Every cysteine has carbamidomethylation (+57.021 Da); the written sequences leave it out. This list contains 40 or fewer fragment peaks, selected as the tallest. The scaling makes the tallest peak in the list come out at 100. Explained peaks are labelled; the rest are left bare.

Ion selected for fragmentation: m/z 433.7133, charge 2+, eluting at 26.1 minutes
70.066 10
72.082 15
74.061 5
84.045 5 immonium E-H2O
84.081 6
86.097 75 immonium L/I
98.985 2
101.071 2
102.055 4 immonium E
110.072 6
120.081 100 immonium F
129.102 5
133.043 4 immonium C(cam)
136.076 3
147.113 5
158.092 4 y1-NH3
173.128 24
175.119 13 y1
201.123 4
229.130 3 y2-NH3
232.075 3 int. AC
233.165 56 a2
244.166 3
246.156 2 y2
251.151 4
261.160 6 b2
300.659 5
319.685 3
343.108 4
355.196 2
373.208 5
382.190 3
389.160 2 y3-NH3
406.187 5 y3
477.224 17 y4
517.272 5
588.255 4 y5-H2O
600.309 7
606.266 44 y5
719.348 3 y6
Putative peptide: FIEACAR
Estimated confidence: 0.99
Cleavages seen: 6 of 6; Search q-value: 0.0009; Source protein: UDP-glucose 6-dehydrogenase (UGDH, A0A671TG35); Protein positions: 108-114

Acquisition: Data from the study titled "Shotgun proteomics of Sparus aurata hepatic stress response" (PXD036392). Origin (species): Sparus aurata. Enzymatic digestion was performed using trypsin. Instrument: Q Exactive.